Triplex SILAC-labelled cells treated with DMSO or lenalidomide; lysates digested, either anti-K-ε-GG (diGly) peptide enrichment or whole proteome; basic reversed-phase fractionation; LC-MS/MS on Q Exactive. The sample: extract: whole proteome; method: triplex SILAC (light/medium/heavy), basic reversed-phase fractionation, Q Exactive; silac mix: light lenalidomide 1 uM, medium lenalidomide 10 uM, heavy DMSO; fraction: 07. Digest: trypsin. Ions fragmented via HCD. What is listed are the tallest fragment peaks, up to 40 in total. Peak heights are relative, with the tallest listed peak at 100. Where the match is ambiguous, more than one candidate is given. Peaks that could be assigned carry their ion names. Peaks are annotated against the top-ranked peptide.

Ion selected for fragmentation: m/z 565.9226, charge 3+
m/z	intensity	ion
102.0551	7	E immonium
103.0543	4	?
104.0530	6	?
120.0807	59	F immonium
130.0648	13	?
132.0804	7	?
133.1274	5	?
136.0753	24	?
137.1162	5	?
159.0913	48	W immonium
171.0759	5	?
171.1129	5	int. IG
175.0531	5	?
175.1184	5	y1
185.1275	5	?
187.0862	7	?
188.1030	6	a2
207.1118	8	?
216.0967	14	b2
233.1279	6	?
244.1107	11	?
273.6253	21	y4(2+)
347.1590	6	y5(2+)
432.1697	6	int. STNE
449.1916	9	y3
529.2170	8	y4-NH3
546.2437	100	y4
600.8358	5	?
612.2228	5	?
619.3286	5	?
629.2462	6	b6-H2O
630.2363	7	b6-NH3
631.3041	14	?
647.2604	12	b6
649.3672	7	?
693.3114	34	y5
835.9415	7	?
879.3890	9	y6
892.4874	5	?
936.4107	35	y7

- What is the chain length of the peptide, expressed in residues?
  It has 14 residues.

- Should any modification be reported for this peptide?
  Yes, this peptide has carbamidomethylation on C12.

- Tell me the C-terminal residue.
  R, arginine.

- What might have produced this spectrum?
  NTSTNEIGWFPC[+57.0215]NR 0.99